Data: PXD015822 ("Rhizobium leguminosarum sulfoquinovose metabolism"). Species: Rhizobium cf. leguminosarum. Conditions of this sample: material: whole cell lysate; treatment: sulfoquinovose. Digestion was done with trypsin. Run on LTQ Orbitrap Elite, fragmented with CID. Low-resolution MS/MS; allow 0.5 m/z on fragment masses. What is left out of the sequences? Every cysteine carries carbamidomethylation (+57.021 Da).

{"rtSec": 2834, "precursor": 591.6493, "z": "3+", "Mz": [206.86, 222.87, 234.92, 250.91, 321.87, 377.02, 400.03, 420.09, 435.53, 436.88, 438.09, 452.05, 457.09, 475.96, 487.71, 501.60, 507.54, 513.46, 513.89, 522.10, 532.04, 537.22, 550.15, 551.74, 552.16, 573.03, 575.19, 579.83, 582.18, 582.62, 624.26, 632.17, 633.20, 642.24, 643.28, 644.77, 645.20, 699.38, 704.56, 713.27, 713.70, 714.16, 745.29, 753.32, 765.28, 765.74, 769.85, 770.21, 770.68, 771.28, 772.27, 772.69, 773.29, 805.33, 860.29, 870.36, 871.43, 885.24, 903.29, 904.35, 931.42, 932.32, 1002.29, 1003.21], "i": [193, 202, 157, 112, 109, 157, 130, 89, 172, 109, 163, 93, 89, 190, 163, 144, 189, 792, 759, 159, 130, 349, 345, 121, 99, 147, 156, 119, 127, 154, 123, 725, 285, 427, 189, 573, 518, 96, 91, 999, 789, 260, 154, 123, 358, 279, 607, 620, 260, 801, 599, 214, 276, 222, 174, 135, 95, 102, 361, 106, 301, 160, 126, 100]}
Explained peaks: b2 = 234.92; y3 = 400.03; b8^2 = 452.05; a4 = 457.09; b9^2 or y8^2 = 501.60; y13^3 = 513.89; y14^3 = 537.22; y9^2 = 551.74; y5-H2O = 624.26; y5 = 642.24; y5 isotope = 643.28; y11^2 = 644.77; y12^2 = 713.27; y6-H2O = 753.32; b13^2 = 765.28; y13^2 = 770.21; y6 = 771.28; y7 = 870.36; y7 isotope = 871.43; b8 = 903.29; b8 isotope = 904.35
Rank 1: YALHSVTMVEEIRPK
ID confidence: very high
Alternative assignments: none in contention
Modifications: none
Share of listed intensity explained: 39%
Bonds covered: 10 of 14
Residues whose order the peaks leave open: S5-V6, T7-M8, E11-I12, P14-K15